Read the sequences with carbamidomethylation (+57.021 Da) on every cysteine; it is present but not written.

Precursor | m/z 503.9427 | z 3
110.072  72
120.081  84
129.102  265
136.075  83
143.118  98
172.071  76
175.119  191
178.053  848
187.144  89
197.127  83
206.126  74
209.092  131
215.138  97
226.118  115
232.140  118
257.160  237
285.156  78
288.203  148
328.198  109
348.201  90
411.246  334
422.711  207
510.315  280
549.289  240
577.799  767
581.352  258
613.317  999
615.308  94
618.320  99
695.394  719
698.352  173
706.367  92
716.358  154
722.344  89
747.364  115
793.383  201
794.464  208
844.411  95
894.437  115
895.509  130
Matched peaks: 175.119 = y1, 411.246 = y3, 206.126 = y3^2, 510.315 = y4, 581.352 = y5, 695.394 = y6, 348.201 = y6^2, 794.464 = y7, 895.509 = y8, 615.308 = b6, 716.358 = b7, 257.160 = y2-17, 226.118 = b2-17, 698.352 = b7-18, 285.156 = internal VNA, 110.072 = immonium H
Interpretation: NKDGSLTVNAVHVR [0.99]
Backbone bonds with an ion: 7 of 13 | From protein: Secreted protein (RAM_03835, A0A9R0NRF1) | Measured neutral mass: 1508.806 Da

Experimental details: The material is from Amycolatopsis mediterranei S699. Conditions of this sample: material: cells. Peptides were produced with trypsin as the protease. Measurements were performed with Q Exactive as the instrument.